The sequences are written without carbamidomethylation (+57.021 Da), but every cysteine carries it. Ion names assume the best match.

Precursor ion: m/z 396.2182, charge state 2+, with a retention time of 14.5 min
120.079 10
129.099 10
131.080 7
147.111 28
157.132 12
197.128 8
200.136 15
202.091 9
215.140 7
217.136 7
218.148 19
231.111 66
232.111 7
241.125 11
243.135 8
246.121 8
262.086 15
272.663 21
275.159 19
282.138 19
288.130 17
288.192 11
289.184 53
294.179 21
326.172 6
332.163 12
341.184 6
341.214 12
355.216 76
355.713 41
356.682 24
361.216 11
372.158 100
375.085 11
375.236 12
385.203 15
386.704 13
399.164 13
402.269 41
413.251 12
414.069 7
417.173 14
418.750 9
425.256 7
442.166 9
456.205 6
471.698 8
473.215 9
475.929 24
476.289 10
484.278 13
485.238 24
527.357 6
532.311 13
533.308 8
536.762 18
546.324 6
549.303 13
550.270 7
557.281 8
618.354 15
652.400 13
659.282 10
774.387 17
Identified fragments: y1 (147.111); y2-H2O (200.136); a2 (215.140); y2 (218.148); b2 (243.135); y5^2 (275.159); y3 (289.184); internal-M(+15.99)LA (332.163); b3-H2O (372.158); y4 (402.269); b4-H2O (485.238); y5 (549.303)
Interpretation: EIM(+15.99)LAAK
Confidence: secure, 99%
Other possibilities: none
Mods: oxidation on M3
Chemical formula: C34H62N8O11S
Calculated mass: 790.4259 Da
Precursor mass error: -5.1 ppm
Explained intensity: 31%
Bonds covered: 5 of 6
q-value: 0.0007
From protein: Cytochrome c oxidase subunit 5B, mitochondrial (COX5B, P10606)
Location: 50-56
Species: Homo sapiens

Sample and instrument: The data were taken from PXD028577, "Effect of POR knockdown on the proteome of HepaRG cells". Material from Homo sapiens was analysed. Experimental condition: strain: HepaRG; material: differentiated HepaRG cells; genotype: vector control. Protease used: trypsin. Instrument of acquisition: 6550 iFunnel Q-TOF LC/MS.